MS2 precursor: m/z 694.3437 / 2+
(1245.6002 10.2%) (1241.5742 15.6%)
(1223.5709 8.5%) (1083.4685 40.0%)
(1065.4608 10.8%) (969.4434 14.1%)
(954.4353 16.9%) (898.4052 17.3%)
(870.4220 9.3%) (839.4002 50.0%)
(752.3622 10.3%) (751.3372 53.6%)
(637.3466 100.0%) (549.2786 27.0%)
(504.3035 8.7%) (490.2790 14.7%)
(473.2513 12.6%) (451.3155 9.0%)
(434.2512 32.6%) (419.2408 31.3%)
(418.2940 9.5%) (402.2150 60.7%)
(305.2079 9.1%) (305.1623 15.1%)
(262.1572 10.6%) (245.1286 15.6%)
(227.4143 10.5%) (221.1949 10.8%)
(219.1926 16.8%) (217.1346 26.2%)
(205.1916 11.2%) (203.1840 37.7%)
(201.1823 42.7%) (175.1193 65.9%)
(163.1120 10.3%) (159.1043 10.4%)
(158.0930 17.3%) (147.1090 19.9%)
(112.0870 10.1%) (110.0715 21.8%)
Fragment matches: 112.0870 is R-17 immonium, 158.0930 is y1-17, 175.1193 is y1, 217.1346 is internal PF-28, 245.1286 is internal PF, 305.1623 is y2-17, 402.2150 is y3-17, 419.2408 is y3, 434.2512 is b1, 473.2513 is y4-17, 490.2790 is y4, 549.2786 is b2, 637.3466 is y5, 751.3372 is b4, 752.3622 is y6, 839.4002 is y7, 898.4052 is b5, 954.4353 is y8, 969.4434 is b6
Ranked matches: {"[iTRAQ8plex]-EN[Deamidated]SDFAPFR": 0.99}
Chemical formula: C55[13C]7H90N15[15N]O20 | Precursor error: +0.4 ppm | Matched intensity: 64% | Cleavages seen: 7 of 8 | Residues whose order the peaks leave open: P7-F8

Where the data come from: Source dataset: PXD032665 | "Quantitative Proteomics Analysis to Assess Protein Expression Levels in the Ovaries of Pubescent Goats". Species sampled: Capra hircus. The sample: strain: Anhui white goat; material: ovary; itraq mix: prepubertal and pubertal ovaries. Digestion was done with trypsin. The measurements were made on Q Exactive HF.